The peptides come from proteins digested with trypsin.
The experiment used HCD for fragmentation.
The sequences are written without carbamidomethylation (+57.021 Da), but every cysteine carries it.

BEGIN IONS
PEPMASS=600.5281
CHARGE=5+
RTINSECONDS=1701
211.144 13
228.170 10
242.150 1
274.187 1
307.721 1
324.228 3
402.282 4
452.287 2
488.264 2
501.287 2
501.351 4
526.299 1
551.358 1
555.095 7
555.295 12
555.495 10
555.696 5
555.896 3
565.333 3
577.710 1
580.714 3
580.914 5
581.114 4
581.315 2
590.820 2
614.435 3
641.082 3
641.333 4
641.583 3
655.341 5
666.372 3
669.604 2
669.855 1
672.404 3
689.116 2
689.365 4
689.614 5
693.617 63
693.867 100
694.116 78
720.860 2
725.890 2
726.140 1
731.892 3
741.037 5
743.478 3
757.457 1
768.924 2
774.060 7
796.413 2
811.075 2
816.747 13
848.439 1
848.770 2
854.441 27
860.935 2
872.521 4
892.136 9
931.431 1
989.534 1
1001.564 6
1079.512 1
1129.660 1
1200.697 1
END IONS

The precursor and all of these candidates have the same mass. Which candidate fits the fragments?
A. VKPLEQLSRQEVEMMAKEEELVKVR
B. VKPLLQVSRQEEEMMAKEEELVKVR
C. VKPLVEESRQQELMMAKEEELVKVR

Choice B, VKPLLQVSRQEEEMMAKEEELVKVR. b and y ions matched to peaks: 20 for A, 24 for B and 19 for C.

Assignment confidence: confident
Peak assignments:
211.144: b2-NH3
228.170: b2
274.187: y2
307.721: y5++
324.228: int PLL
402.282: y3
452.287: int PLLQ
488.264: y12+++
501.287: y8++
501.351: y4
551.358: int PLLQV
555.095: y23^5
555.295: y23^5 M+1
555.495: y23^5 M+2
555.696: y23^5 M+3
565.333: y9++
580.714: y24^5
580.914: y24^5 M+1
581.114: y24^5 M+2
581.315: y24^5 M+3
614.435: y5
666.372: y11++
731.892: y12++
741.037: y18+++
743.478: y6
768.924: b13++
774.060: y19+++
796.413: y13++
816.747: y20+++
854.441: y21+++
860.935: y14++
872.521: y7
892.136: y22+++
1001.564: y8
1129.660: y9
1200.697: y10